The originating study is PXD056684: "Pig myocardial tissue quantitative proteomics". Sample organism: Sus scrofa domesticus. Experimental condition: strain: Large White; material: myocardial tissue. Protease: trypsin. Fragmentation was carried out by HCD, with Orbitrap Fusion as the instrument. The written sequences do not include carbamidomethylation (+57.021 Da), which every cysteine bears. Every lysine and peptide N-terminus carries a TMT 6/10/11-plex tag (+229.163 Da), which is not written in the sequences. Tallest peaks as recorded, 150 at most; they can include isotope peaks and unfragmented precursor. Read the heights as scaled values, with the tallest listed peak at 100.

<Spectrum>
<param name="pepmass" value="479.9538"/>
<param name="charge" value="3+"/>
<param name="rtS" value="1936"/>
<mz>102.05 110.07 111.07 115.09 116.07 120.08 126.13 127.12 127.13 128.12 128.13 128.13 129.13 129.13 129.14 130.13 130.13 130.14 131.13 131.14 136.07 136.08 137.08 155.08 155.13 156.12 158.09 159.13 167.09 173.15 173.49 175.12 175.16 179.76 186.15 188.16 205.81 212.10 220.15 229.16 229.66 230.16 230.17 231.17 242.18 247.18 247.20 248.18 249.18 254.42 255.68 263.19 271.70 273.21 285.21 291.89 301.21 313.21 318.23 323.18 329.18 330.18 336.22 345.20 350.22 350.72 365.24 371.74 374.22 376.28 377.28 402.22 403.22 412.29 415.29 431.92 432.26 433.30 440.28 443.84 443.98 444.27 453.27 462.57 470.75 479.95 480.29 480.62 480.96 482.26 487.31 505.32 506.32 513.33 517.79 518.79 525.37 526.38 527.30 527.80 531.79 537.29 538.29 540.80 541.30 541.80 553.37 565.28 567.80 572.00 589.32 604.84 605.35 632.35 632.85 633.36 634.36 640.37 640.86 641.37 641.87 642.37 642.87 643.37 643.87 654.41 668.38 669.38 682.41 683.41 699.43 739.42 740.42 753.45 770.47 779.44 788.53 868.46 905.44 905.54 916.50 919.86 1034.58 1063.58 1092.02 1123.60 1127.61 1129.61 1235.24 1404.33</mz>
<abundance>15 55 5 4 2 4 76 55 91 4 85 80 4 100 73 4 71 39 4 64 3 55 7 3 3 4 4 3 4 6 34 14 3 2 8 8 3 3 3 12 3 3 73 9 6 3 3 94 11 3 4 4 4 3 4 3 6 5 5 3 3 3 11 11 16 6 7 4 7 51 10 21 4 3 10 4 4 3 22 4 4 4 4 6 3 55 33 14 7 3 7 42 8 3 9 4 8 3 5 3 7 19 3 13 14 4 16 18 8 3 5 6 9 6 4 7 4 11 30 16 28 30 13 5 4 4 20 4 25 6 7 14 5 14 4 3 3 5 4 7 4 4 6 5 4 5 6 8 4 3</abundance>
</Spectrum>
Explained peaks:
y1 376.28
y2 505.32
y3 668.38
y4 739.42
y5 868.46
b1 301.21
b2++ 229.16
b4 699.43
b4++ 350.22
b5 770.47
b7++ 531.79
y2-H2O 487.31
b2-NH3 440.28
b2-H2O++ 220.15
b3-NH3 553.37
b4-NH3 682.41
b5-NH3 753.45
b6-NH3 916.50
a1 273.21
p+++ 479.95
E immonium 102.05
Y immonium 136.08
intact tag 230.17
reporter ion 126.13
reporter ion 127.12
reporter ion 127.13
reporter ion 128.12
reporter ion 128.13
reporter ion 128.13
reporter ion 129.13
reporter ion 129.13
reporter ion 129.14
reporter ion 130.13
reporter ion 130.13
reporter ion 130.14
reporter ion 131.13
reporter ion 131.14
Y immonium isotope 137.08
b2++ isotope 229.66
intact tag isotope 231.17
b4++ isotope 350.72
y1 isotope 377.28
p+++ isotope 480.29
p+++ 2nd isotope 480.62
p+++ 3rd isotope 480.96
y2 isotope 506.32
y3 isotope 669.38
b4-NH3 isotope 683.41
y4 isotope 740.42
Proposed sequence: ARIEAYEK (high)
Formula: C59[13C]8H110N14[15N]2O18
Theoretical neutral mass: 1436.8393 Da
Explained intensity: 62%
Bond coverage: 7 of 7
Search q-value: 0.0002
Neutral mass: 1436.840 Da
Order not fixed by the main ion series: none